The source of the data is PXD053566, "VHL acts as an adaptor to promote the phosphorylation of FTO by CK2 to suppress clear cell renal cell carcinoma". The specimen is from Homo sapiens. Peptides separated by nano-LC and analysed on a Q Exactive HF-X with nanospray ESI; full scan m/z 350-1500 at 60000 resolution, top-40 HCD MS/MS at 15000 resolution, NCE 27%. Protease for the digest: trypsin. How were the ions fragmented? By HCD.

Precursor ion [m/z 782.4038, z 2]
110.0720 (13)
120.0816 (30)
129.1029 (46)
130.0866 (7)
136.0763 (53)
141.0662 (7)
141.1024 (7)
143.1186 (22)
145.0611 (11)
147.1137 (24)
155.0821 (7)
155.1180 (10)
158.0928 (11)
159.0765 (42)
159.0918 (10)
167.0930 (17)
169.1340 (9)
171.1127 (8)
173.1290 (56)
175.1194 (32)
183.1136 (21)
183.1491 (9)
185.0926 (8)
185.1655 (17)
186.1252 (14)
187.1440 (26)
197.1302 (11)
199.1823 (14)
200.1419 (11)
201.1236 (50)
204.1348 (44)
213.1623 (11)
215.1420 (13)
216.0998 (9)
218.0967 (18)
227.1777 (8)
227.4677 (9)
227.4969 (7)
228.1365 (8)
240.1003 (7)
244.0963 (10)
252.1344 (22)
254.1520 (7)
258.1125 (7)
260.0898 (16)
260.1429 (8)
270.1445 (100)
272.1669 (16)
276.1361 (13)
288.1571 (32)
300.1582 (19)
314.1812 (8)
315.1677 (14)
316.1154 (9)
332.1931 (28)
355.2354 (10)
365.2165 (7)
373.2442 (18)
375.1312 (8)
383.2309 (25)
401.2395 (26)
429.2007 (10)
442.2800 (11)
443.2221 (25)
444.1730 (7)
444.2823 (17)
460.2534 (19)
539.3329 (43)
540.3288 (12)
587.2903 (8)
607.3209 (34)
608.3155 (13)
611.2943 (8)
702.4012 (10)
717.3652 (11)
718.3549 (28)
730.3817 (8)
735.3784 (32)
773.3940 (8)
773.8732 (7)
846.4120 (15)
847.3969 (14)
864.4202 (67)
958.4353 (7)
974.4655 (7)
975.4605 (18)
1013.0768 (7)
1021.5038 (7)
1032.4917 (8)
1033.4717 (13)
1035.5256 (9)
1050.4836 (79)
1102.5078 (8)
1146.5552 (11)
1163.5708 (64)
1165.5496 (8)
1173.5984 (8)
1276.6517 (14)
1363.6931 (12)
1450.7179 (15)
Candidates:
- ISSLLE[+57.0215]EQFQQGK (probable, 90%)
Chemical formula: C68H110N18O24
Calculated mass: 1562.7940 Da
Mass error: -0.6 ppm
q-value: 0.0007
Taxon: Homo sapiens
Measured neutral mass: 1562.793 Da
Identified fragments:
147.1137 → y1+
204.1348 → y2+
332.1931 → y3+
460.2534 → y4+
607.3209 → y5+
735.3784 → y6+
864.4202 → y7+
1050.4836 → y8+
1163.5708 → y9+
1276.6517 → y10+
1363.6931 → y11+
1450.7179 → y12+
201.1236 → b2+
288.1571 → b3+
401.2395 → b4+
129.1029 → y1-H2O+
130.0866 → y1-NH3+
186.1252 → y2-H2O+
314.1812 → y3-H2O+
315.1677 → y3-NH3+
443.2221 → y4-NH3+
718.3549 → y6-NH3+
846.4120 → y7-H2O+
847.3969 → y7-NH3+
1146.5552 → y9-NH3+
183.1136 → b2-H2O+
270.1445 → b3-H2O+
383.2309 → b4-H2O+
173.1290 → a2+
373.2442 → a4+
773.3940 → p-H2O++
199.1823 → int. LL-CO
227.1777 → int. LL
276.1361 → int. QF
300.1582 → int. LE[+57.0215]
316.1154 → int. E[+57.0215]E
429.2007 → int. LE[+57.0215]E
444.1730 → int. E[+57.0215]EQ
120.0816 → immonium F